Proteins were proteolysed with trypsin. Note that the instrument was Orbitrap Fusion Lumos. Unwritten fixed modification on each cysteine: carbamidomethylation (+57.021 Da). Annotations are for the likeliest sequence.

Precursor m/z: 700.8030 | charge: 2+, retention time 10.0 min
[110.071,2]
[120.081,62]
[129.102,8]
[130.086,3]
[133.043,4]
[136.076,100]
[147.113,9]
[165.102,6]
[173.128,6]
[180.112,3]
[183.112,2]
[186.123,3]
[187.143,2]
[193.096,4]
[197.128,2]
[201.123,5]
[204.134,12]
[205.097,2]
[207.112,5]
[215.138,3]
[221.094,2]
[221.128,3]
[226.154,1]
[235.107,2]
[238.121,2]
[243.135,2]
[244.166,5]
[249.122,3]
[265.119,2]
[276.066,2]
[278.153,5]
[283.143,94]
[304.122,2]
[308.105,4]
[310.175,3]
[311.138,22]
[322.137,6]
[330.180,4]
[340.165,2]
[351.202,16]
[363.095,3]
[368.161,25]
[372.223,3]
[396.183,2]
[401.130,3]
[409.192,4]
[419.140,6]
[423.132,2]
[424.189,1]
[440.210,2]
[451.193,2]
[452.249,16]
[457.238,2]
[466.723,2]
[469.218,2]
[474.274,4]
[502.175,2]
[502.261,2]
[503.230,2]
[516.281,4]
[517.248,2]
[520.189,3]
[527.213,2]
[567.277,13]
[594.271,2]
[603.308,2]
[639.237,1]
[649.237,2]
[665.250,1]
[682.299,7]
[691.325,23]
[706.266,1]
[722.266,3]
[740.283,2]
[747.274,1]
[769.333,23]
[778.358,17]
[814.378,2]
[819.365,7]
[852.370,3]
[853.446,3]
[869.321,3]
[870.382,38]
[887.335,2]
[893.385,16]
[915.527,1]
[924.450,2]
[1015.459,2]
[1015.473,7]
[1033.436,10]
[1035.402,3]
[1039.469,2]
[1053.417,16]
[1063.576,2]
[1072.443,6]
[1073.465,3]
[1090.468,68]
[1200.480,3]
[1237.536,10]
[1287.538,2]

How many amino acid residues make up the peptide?
Peptide length = 12 residues.

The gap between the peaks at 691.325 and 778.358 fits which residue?
The observed gap, 87.033, agrees with the residue mass of serine (S), 87.032.

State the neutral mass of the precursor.
It is 1399.591 Da, since (m/z − 1.00728) × 2 gives that value.

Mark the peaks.
ion	m/z
y1	147.113
y2	278.153
y3	409.192
y5	594.271
y6	691.325
y7	778.358
y8	893.385
y9	1053.417
y9^2	527.213
y10	1200.480
b2	201.123
y1-18	129.102
y1-17	130.086
y9-18	1035.402
b2-18	183.112
b3-18	330.180
a2	173.128
int CDS	363.095
int FCD	423.132
immonium F	120.081
immonium C(cam)	133.043

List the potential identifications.
1. LSFCDSPGQMMK | near certain, 99%

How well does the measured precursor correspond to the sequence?
m/z (calc) = 700.8040; error = -1.4 ppm.

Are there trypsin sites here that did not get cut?
Zero missed sites.

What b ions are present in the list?
b2.